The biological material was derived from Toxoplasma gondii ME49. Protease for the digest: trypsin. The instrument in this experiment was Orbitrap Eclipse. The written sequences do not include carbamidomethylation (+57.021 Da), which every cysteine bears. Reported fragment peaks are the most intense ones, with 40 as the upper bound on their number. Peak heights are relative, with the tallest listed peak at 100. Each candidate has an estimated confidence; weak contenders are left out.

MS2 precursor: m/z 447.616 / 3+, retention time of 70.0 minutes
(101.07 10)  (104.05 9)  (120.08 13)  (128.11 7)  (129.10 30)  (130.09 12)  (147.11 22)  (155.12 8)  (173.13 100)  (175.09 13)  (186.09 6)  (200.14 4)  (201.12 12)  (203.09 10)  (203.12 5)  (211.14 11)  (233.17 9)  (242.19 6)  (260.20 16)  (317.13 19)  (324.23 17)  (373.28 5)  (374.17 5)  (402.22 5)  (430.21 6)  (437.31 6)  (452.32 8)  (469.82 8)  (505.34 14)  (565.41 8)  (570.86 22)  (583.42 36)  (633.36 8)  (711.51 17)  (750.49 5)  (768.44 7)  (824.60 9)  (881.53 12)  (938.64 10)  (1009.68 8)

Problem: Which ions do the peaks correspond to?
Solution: 104.05 = imm. M, 129.10 = y1-H2O, 130.09 = y1-NH3, 147.11 = y1, 173.13 = a2, 175.09 = internal MA-CO, 186.09 = internal AN, 201.12 = b2, 203.09 = internal MA, 211.14 = internal PL, 242.19 = y2-H2O, 260.20 = y2, 317.13 = internal MAN, 324.23 = internal PLI, 373.28 = y3, 430.21 = internal MANL, 437.31 = internal PLIL, 452.32 = internal LKPL, 469.82 = y8^2, 505.34 = y9^2, 570.86 = y10^2, 583.42 = y5, 711.51 = y6, 824.60 = y7, 938.64 = y8, 1009.68 = y9

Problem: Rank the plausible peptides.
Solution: {"TVMANLKPLILK": "99%"}

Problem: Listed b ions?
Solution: b2.

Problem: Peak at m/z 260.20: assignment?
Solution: The peak at m/z 260.20 is y2: the last 2 residues (LK), charge 1+.

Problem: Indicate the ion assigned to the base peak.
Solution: The peak at m/z 173.13 is the ion a2, which here means the first 2 residues (TV), charge 1+, minus CO.